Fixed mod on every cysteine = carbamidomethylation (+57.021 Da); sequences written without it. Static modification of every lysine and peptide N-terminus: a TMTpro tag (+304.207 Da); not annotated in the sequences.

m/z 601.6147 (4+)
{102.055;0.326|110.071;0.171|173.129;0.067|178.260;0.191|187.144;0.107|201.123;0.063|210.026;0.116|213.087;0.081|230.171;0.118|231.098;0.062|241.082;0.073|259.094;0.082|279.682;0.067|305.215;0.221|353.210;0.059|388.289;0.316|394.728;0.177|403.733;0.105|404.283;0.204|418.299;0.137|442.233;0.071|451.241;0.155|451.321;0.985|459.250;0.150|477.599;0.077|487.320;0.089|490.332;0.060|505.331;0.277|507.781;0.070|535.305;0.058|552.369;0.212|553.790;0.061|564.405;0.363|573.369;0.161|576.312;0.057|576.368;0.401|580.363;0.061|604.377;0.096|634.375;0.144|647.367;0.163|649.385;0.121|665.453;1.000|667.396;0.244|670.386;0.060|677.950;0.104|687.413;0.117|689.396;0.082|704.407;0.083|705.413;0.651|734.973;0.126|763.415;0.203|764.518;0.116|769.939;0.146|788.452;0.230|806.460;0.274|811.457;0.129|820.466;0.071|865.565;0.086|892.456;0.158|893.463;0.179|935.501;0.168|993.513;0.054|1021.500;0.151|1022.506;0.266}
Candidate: VTAETENGKTVTIK
How sure: 99%
Alternative assignments: none
Modifications: only the fixed ones
Elemental formula: C87[13C]21H186N20[15N]6O33
Monoisotopic mass: 2402.4202 Da
Precursor mass error: +3.9 ppm
Explained intensity: 59%
Cleavages seen: 12 of 13
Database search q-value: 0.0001
Matched peaks: 451.321 -> y1 +K, 564.405 -> y2 +I, 665.453 -> y3 +T, 764.518 -> y4 +V, 865.565 -> y5 +T, 677.950 -> y7^2 +GK, 734.973 -> y8^2 +N, 667.396 -> y13^3, 404.283 -> b1 +V, 505.331 -> b2 +T, 576.368 -> b3 +A, 705.413 -> b4 +E, 806.460 -> b5 +T, 935.501 -> b6 +E, 769.939 -> b9^2 +NGK, 820.466 -> b10^2 +T, 487.320 -> b2-H2O, 788.452 -> b5-H2O, 811.457 -> b10-H2O^2, 173.129 -> internal TV-CO, 201.123 -> internal TV, 213.087 -> internal ET-H2O, 231.098 -> internal ET, 490.332 -> internal GK, 604.377 -> internal NGK, 102.055 -> Imm-E, 305.215 -> tag ion
Probable second peptide in the scan: ISEEEELDTK/3 at m/z 601.00, with 552.369 -> y2, 634.375 -> b3, 763.415 -> b4, 892.456 -> b5, 1021.500 -> b6

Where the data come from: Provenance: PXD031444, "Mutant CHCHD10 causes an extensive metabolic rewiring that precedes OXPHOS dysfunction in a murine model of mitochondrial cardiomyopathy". The sample originates from Mus musculus. Proteins were digested with trypsin. Acquisition details: instrument Orbitrap Fusion Lumos, fragmentation HCD.